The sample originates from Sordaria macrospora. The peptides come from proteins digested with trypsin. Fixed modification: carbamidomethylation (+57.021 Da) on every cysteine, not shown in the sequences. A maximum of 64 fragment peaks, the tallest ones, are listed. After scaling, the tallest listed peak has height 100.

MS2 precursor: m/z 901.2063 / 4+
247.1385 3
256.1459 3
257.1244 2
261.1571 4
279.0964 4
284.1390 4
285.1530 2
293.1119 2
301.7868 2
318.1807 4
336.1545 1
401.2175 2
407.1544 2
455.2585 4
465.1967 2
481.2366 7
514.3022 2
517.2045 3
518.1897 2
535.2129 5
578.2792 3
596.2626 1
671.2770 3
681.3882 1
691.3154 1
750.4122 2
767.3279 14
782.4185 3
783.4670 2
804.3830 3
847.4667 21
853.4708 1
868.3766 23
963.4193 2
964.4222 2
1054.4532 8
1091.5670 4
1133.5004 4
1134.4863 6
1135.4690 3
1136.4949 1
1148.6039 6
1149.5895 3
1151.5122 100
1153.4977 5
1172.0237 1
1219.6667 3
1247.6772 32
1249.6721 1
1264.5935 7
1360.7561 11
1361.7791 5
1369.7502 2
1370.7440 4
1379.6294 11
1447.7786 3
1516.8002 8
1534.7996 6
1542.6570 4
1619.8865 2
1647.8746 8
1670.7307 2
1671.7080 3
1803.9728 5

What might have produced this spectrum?
TAYELLRPFGVISSIGVQGAYDLPWTGNDGYNK
Reliability: 0.99

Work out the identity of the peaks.
261.16 (y2) | 481.24 (y4) | 596.26 (y5) | 767.33 (y7) | 868.38 (y8) | 1054.45 (y9) | 1151.51 (y10) | 1264.59 (y11) | 1379.63 (y12) | 1542.66 (y13) | 1670.73 (y15) | 336.15 (b3) | 465.20 (b4) | 578.28 (b5) | 847.47 (b7) | 1091.57 (b9) | 1148.60 (b10) | 1247.68 (b11) | 1360.76 (b12) | 1447.78 (b13) | 1534.80 (b14) | 1647.87 (b15) | 1803.97 (b17) | 1133.50 (y10-H2O) | 1134.49 (y10-NH3) | 1516.80 (b14-H2O) | 257.12 (internal-QGA) | 279.10 (internal-YD) | 284.14 (internal-PW) | 285.15 (internal-GVQ) | 293.11 (internal-YE) | 401.22 (internal-PFGV) | 407.15 (internal-GAYD) | 514.30 (internal-PFGVI) | 671.28 (internal-PWTGND)

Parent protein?
S-(Hydroxymethyl)glutathione dehydrogenase (SMACR_00118, A0A8S8ZQR7), residues 280 to 312.

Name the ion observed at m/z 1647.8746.
The peak at m/z 1647.8746 belongs to b15, i.e. the first 15 residues (TAYELLRPFGVISSI), charge 1+.

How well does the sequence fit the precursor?
The calculated m/z equals 901.2045; accordingly, the error equals +2.0 ppm.